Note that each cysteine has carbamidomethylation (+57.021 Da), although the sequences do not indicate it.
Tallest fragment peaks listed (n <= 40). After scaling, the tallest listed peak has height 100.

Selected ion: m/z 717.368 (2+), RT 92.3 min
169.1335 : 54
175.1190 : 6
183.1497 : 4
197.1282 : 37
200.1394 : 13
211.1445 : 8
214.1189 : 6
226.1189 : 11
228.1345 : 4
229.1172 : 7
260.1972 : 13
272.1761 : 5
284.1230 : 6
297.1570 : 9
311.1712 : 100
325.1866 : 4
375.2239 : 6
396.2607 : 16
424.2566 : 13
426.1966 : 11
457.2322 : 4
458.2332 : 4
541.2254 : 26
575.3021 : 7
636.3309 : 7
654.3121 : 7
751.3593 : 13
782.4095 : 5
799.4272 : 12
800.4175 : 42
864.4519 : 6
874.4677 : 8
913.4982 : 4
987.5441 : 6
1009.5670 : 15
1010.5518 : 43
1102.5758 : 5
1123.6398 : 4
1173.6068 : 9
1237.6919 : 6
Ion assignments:
y(1) +R: 175.1190
y(8): 874.4677
y(9) +L: 987.5441
y(10) +D: 1102.5758
y(11) +A: 1173.6068
Candidate: YPADLSEADLLAR - 0.90
Theoretical neutral mass: 1432.7198 Da
Share of listed intensity explained: 6%
Cleavages seen: 5 of 12
Neutral mass: 1432.721 Da
Order taken from the database: Y1-P2, S6-A12
Probably mixed in: PVNLPLPQAENLK/2 at m/z 716.91, with b(2) 197.1282, y(2) 260.1972, b(3) 311.1712, b(4) 424.2566, y(7) 799.4272, y(9) 1009.5670

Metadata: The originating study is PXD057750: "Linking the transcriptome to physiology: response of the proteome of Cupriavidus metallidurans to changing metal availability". The analysed material came from Cupriavidus metallidurans CH34. Sample conditions: medium: Tris-buffered mineral salt medium with sodium gluconate. enzyme=trypsin. Spectra from Orbitrap Exploris 480, fragmentation method HCD.